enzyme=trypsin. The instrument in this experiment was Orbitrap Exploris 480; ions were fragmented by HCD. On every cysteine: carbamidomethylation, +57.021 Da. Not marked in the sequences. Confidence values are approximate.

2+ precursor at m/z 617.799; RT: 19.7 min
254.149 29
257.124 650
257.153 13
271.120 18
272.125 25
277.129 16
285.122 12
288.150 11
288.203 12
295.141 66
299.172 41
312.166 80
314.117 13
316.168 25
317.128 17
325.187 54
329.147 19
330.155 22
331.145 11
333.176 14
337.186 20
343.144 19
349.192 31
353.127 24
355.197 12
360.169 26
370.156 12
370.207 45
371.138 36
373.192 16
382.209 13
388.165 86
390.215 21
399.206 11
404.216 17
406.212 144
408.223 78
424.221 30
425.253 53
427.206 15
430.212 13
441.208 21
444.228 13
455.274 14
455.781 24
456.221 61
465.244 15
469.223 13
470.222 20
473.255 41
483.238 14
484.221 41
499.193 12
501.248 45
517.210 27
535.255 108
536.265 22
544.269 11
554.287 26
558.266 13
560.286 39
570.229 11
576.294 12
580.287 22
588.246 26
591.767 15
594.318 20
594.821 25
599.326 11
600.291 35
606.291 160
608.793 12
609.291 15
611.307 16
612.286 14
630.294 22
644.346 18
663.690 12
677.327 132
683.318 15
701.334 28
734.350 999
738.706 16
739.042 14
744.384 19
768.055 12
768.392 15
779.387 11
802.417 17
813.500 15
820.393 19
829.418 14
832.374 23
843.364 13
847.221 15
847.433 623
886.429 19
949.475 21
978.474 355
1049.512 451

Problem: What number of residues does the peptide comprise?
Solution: Peptide length = 13 residues.

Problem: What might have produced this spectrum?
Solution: GQAMLGAAEGMAK
Match probability: 0.99

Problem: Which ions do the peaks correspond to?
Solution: 349.192 y3, 406.212 y4, 535.255 y5, 606.291 y6, 677.327 y7, 734.350 y8, 847.433 y9, 424.221 y9++, 978.474 y10, 1049.512 y11, 257.124 b3, 388.165 b4, 501.248 b5, 558.266 b6, 829.418 y9-H2O, 580.287 y12-H2O++, 370.156 b4-H2O, 371.138 b4-NH3, 483.238 b5-H2O, 484.221 b5-NH3, 612.286 b7-NH3, 683.318 b8-NH3, 360.169 a4, 473.255 a5, 608.793 parent-H2O++, 609.291 parent-NH3++, 272.125 internal-AAE, 316.168 internal-AML, 329.147 internal-GAAE, 331.145 internal-QAM, 373.192 internal-AMLG, 444.228 internal-QAML

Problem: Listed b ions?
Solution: b3, b4, b5 and b6.